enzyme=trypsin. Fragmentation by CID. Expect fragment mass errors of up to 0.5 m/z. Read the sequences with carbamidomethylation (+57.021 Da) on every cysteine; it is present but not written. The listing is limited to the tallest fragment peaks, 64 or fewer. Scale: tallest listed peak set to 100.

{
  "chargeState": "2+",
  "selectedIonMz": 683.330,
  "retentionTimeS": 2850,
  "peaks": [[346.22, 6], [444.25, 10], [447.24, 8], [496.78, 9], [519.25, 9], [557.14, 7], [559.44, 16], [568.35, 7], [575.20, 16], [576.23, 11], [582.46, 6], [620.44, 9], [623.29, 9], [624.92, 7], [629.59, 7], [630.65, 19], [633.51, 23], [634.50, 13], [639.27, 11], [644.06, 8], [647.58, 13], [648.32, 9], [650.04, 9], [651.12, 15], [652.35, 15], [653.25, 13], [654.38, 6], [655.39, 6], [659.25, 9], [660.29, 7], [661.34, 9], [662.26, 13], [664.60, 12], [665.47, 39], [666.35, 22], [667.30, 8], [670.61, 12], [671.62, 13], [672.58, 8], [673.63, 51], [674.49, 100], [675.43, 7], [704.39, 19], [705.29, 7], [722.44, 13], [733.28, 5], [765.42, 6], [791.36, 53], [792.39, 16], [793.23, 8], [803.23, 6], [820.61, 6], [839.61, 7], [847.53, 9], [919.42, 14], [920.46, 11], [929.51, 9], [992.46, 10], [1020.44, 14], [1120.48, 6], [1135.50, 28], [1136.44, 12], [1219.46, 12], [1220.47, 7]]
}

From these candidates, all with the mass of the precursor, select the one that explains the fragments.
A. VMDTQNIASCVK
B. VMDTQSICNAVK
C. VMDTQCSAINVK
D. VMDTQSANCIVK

VMDTQSANCIVK, choice D. A count of matched b and y ions gives 11 for A, 13 for B, 11 for C and 16 for D.

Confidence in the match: 99%
Identified fragments: 346.22 [b3] | 447.24 [b4] | 519.25 [y4] | 557.14 [b5-18] | 568.35 [y10(2+)] | 575.20 [b5] | 662.26 [b6] | 674.49 [p-18(2+)] | 704.39 [y6] | 733.28 [b7] | 791.36 [y7] | 792.39 [y7 iso1] | 919.42 [y8] | 920.46 [y8 iso1] | 1020.44 [y9] | 1120.48 [b10] | 1135.50 [y10] | 1136.44 [y10 iso1] | 1219.46 [b11] | 1220.47 [b11 iso1]